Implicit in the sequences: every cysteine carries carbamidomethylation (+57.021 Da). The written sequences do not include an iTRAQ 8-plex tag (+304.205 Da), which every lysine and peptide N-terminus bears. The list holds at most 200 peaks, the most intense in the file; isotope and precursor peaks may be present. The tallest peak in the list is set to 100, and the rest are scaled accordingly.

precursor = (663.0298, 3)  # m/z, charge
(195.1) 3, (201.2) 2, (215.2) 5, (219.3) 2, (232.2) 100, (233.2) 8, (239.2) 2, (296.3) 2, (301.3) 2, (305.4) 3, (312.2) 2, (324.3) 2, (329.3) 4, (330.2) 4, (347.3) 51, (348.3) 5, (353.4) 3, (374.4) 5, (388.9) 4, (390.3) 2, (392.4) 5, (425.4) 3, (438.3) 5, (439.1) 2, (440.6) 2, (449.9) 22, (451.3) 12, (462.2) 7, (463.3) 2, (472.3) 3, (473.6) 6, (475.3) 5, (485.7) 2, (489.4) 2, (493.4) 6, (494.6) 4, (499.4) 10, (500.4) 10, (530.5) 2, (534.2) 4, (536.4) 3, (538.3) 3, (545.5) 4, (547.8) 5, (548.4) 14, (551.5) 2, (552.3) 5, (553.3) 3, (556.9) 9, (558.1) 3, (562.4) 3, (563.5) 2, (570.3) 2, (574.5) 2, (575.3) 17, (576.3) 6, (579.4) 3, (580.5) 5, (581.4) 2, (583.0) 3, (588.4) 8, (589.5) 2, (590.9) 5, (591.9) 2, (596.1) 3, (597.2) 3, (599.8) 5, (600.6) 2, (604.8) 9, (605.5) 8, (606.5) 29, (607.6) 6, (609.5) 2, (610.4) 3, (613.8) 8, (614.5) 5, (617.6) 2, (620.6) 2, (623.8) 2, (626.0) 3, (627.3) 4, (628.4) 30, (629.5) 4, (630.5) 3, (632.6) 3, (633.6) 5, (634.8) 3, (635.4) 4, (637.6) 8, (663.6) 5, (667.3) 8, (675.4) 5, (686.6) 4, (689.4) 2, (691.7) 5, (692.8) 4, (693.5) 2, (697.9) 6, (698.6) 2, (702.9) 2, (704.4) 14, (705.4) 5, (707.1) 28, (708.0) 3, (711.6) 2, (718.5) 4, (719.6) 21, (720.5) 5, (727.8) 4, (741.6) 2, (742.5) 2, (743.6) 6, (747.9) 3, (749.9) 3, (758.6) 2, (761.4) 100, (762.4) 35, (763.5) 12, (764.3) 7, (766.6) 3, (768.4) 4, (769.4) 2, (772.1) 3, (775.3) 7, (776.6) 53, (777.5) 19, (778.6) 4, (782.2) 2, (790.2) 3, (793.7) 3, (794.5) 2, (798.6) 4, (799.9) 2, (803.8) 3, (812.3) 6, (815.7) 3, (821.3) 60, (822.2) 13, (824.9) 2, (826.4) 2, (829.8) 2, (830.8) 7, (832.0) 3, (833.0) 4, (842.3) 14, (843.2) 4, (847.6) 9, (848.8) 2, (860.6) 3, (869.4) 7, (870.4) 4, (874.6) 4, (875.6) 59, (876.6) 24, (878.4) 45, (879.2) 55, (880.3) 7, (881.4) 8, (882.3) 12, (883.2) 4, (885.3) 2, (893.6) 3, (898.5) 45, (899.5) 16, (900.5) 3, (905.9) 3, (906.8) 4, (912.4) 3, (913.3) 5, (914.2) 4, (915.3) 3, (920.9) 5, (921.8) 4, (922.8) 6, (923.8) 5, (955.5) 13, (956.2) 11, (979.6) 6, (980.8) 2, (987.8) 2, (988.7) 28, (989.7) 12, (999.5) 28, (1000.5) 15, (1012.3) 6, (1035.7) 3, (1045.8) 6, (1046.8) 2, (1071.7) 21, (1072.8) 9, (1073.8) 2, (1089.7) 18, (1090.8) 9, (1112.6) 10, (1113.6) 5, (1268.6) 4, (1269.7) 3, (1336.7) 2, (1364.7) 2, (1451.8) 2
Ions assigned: y2 +GR = 232.2, y3 +N[+0.9840] = 347.3, y4 +D = 462.2, y5 +L = 575.3, y6 +E = 704.4, y7 +G = 761.4, y8 +H = 898.5, y8 2+ = 449.9, y9 +T = 999.5, y10 +L = 1112.6, y10 2+ = 556.9, y14 3+ = 499.4, b1 +S = 392.4, b2 +T = 493.4, b3 +L = 606.5, b4 +L = 719.6, b5 +G = 776.6, b6 +V = 875.6, b7 +L = 988.7, b8 +T = 1089.7, b9 2+ +H = 613.8, b11 2+ +GE = 707.1, b13 2+ +LD = 821.3, b14 2+ +N[+0.9840] = 878.4, b3-H2O = 588.4, b8-H2O = 1071.7, y4 isotope = 463.3, y5 isotope = 576.3, b3-H2O isotope = 589.5, b3 isotope = 607.6, y6 isotope = 705.4, b4 isotope = 720.5, y7 isotope = 762.4, b5 isotope = 777.5, b6 isotope = 876.6, y8 isotope = 899.5, b7 isotope = 989.7, y9 isotope = 1000.5, b8-H2O isotope = 1072.8, b8 isotope = 1090.8, y10 isotope = 1113.6
Peptide call: STLLGVLTHGELDN[+0.9840]GR
Conf.: very high, 99%
Formula: C78[13C]7H143N24[15N]O29
Monoisotopic mass: 1986.0689 Da
Intensity explained: 57%
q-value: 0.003
From protein: GTP-binding protein 1 (Gtpbp1, D2XV59)
Protein positions: 174-189
Measured neutral mass: 1986.068 Da

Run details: Origin (species): Rattus rattus. Sample conditions: material: INS-1E insulinoma cells; strain: INS-1E. Protein cleavage by trypsin. Fragment spectra were generated by CID and measured on LTQ Orbitrap Velos. Expect fragment mass errors of up to 0.5 m/z.